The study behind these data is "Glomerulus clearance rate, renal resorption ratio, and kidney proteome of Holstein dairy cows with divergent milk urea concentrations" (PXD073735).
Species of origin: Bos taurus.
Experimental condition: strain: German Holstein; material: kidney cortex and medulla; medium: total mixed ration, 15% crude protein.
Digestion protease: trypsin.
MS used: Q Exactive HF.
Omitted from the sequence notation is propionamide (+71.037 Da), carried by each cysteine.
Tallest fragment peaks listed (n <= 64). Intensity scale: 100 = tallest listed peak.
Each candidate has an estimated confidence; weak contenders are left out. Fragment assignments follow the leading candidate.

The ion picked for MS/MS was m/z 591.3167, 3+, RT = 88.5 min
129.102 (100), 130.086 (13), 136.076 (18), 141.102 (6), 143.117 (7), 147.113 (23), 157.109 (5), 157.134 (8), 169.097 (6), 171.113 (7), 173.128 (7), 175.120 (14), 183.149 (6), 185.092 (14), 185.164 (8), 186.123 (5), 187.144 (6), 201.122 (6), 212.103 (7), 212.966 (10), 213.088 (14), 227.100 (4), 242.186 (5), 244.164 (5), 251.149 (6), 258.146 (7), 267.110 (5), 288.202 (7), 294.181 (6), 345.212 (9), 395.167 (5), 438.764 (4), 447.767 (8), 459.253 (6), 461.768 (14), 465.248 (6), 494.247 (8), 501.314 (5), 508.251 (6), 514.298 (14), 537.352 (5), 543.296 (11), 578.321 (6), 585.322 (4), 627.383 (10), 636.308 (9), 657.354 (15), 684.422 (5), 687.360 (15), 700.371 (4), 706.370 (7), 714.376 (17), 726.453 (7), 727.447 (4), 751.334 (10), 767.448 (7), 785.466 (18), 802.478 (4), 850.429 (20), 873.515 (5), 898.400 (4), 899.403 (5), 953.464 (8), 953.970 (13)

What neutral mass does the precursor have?
1770.928 Da, which is the difference m/z − 1.00728 multiplied by 3.

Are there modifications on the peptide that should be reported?
Modifications to report: none.

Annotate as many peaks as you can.
147.113	y1 +K
345.212	y3 +PT
459.253	y4 +N
687.360	y6 +ID
850.429	y7 +Y
494.247	y8 2+ +H
537.352	b5
684.422	b6 +F
785.466	b7 +T
461.768	b8 2+ +H
543.296	b9 2+ +Y
657.354	b11 2+ +ID
714.376	b12 2+ +N
129.102	y1-H2O
130.086	y1-NH3
175.120	b3-H2O 2+
767.448	b7-H2O
585.322	precursor-H2O 3+
136.076	imm. Y

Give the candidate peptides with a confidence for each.
RPLGLFTHYIDNPTK
P(correct): 0.90
Lower-ranked matches: -

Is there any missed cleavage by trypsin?
None present.

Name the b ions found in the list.
b5, b6, b7, b8, b9, b11 and b12.

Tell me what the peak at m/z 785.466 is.
Assignment for m/z 785.466: b7, i.e. the first 7 residues (RPLGLFT), charge 1+.